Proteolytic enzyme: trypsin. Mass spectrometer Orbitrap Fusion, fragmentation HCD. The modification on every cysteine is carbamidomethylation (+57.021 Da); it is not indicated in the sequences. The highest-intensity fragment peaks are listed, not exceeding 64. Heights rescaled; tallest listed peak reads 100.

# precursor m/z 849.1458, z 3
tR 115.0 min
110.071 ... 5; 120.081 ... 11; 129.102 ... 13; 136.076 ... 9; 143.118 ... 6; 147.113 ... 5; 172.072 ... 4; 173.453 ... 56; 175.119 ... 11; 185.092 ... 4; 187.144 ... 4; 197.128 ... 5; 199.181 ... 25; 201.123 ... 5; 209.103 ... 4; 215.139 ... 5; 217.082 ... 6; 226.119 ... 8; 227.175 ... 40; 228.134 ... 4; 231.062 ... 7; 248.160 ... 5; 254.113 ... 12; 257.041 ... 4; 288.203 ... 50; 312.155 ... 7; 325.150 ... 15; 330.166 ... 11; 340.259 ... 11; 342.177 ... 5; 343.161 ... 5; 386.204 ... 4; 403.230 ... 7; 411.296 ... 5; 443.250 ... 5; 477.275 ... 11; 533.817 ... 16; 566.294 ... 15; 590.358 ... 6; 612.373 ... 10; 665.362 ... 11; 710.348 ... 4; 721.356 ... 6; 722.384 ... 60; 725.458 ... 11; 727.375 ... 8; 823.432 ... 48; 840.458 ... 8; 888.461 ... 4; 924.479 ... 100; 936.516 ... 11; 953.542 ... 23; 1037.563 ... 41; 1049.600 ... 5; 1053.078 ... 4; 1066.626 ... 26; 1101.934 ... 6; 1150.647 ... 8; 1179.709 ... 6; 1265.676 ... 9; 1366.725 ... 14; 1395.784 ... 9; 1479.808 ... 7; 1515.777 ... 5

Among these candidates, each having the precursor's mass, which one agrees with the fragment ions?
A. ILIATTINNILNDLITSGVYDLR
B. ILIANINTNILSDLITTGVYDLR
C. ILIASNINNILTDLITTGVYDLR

(C)

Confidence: near certain, 99%
Ion assignments:
immonium Y 136.076
y1 175.119
int LT-CO 187.144
int LT-H2O 197.128
a2 199.181
int LT 215.139
int TD 217.082
b2 227.175
int NI 228.134
y2 288.203
int LTD-H2O 312.155
int LTD 330.166
b3 340.259
int NIN 342.177
y3-NH3 386.204
y3 403.230
b4 411.296
int ILTD 443.250
y4 566.294
b6 612.373
y5 665.362
y6 722.384
b7 725.458
y7 823.432
y8 924.479
b9-NH3 936.516
b9 953.542
y9 1037.563
b10-NH3 1049.600
b10 1066.626
y10 1150.647
b11 1179.709
y11 1265.676
y12 1366.725
b13 1395.784
y13 1479.808